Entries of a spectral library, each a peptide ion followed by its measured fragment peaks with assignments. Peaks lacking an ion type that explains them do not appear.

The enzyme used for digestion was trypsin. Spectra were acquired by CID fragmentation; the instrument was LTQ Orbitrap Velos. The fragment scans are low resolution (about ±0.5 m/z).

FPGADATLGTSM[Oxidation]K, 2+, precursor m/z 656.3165
345.21	77	a4
373.19	87	b4
381.19	59	y3
482.27	103	y4
488.28	110	b5
539.22	215	y5
541.35	55	b6-H2O
559.32	53	b6
582.96	999	y12^2+
634.25	141	y6-H2O
647.17	545	parent-H2O^2+
753.43	154	y7
754.45	44	y7 13C
755.45	57	b8-H2O
773.42	62	b8
824.39	290	y8
825.47	68	y8 13C
939.47	230	y9
940.46	88	y9 13C
1010.58	61	y10
1067.51	393	y11
1068.50	145	y11 13C
Reliability: 99%

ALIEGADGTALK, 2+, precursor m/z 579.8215
185.14	76	b2
298.24	127	b3
314.21	25	y3-NH3
331.25	32	y3
399.27	61	a4
427.27	202	b4
432.39	24	y4
471.35	32	y5-H2O
484.31	40	b5
487.83	999	y10^2+
489.32	76	y5
544.30	67	y11^2+
555.33	90	b6
570.70	281	parent-H2O^2+
604.36	153	y6
605.42	24	y6 13C
670.37	61	b7
675.43	113	y7
732.43	756	y8
733.40	81	y8 13C
828.42	47	b9
843.47	48	y9-H2O
861.49	833	y9
862.47	111	y9 13C
899.57	35	b10
974.55	373	y10
975.55	56	y10 13C
994.63	32	b11-H2O
1012.61	116	b11
Reliability: 99%

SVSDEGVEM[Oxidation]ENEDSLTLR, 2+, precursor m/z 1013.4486
389.26	188	y3 or b4
502.26	117	y4
557.17	67	b6-H2O
589.39	182	y5
656.35	144	b7-H2O
674.33	135	b7
704.33	197	y6
755.04	64	y13^2+
785.40	163	b8-H2O
803.34	88	b8
819.68	232	y14^2+
833.58	221	y7
868.09	57	y15-H2O^2+
877.11	56	y15^2+
920.34	565	y16^2+
947.58	301	y8
948.56	117	y8 13C
950.45	100	b9
1076.56	288	y9
1077.64	125	y9 13C
1079.48	82	b10
1193.62	101	b11
1205.60	70	y10-H2O
1223.61	641	y10
1224.61	272	y10 13C
1334.72	180	y11-H2O
1352.62	999	y11
1353.66	543	y11 13C
1419.54	63	b13-H2O
1437.62	70	b13
1451.71	164	y12
1452.70	60	y12 13C
1508.71	298	y13
1509.74	147	y13 13C
1637.73	147	y14 or b15
1833.82	63	b17-H2O
1851.76	68	b17
Reliability: 99%

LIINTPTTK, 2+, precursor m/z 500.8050
199.13	182	a2
227.12	217	b2
340.18	43	b3
387.77	113	y7^2+
446.38	100	y4
447.33	26	y4 13C
454.28	52	b4
491.92	550	parent-H2O^2+
547.34	90	y5
555.47	42	b5
661.39	248	y6
662.40	66	y6 13C
756.51	34	y7-H2O
757.53	52	y7-NH3
774.50	999	y7
775.48	203	y7 13C
Reliability: 99%